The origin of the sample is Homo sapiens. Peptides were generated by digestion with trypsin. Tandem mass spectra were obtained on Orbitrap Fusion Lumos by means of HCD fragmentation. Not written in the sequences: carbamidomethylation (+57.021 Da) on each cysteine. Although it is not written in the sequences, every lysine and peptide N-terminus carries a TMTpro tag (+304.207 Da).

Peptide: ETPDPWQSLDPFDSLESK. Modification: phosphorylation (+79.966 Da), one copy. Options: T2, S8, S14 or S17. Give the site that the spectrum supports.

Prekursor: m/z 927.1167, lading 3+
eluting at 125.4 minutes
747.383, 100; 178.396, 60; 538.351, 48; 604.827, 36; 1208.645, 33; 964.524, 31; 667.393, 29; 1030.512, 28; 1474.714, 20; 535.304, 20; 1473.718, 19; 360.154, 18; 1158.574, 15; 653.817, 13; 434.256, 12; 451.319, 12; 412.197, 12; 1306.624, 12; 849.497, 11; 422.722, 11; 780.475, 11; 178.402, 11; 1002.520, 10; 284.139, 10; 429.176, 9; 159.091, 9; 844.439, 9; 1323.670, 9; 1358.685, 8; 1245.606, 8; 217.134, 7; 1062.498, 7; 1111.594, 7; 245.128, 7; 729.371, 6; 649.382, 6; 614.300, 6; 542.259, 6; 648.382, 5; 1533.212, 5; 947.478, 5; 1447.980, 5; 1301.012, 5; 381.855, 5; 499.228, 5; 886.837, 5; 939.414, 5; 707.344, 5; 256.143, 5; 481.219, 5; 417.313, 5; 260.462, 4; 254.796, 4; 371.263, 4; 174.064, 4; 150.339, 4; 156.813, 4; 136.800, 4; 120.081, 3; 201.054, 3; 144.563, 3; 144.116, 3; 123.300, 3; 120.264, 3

The assignment to S14 agrees with y2 at 538.351, y3 at 667.393 and y4 at 780.475, while the assignment to S17 does not. A modification at S14 accounts for y8 2+ at 653.817, y8 at 1306.624 and b10 at 1473.718, whereas one at S8 does not. Fits S14, not T2: b2 at 535.304, b4 at 747.383 and b6 at 1030.512. The modification resides on S14; written in full, ETPDPWQSLDPFDS[Phospho]LESK.

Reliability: 0.99
Peak labels: 120.081: imm(F); 159.091: imm(W); 217.134: int. PF-CO; 245.128: int. PF; 256.143: int. PW-CO; 284.139: int. PW; 360.154: int. DPF; 412.197: int. PWQ; 434.256: b1; 451.319: y1; 499.228: int. PWQS; 535.304: b2; 538.351: y2; 604.827: y8-H3PO4 2+; 649.382: y3-H2O; 653.817: y8 2+; 667.393: y3; 729.371: b4-H2O; 747.383: b4; 780.475: y4; 844.439: b5; 849.497: y5-H3PO4; 947.478: y5; 964.524: y6-H3PO4; 1002.520: a6; 1030.512: b6; 1062.498: y6; 1111.594: y7-H3PO4; 1158.574: b7; 1208.645: y8-H3PO4; 1245.606: b8; 1306.624: y8; 1323.670: y9-H3PO4; 1358.685: b9; 1473.718: b10; 1474.714: b10 13C